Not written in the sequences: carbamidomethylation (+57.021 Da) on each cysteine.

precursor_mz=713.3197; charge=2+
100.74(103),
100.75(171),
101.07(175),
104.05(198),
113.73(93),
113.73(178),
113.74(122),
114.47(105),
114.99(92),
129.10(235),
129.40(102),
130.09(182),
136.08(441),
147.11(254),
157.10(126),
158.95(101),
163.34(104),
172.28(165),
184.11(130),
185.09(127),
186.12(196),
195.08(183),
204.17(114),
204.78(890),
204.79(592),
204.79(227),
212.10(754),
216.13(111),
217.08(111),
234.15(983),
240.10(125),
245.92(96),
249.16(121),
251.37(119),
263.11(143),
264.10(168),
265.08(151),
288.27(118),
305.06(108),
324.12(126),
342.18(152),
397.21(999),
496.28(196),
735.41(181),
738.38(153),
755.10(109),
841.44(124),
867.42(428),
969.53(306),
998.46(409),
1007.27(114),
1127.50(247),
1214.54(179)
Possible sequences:
  NPSEMENQVYSK: 99%
PTMs: none
Precursor mass error: +0.5 ppm
Matched intensity: 55%
Residues whose order the peaks leave open: N1-P2, N7-Q8
What each peak is: 147.11 = y1 | 234.15 = y2 | 397.21 = y3 | 496.28 = y4 | 738.38 = y6 | 867.42 = y7 | 998.46 = y8 | 1127.50 = y9 | 1214.54 = y10 | 212.10 = b2 | 129.10 = y1-H2O | 130.09 = y1-NH3 | 216.13 = y2-H2O | 195.08 = b2-NH3 | 184.11 = a2 | 157.10 = internal PS-CO | 185.09 = internal PS | 217.08 = internal SE | 342.18 = internal NQV | 101.07 = imm. Q | 104.05 = imm. M | 136.08 = imm. Y

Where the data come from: Digest: trypsin. The spectra were recorded on Q Exactive.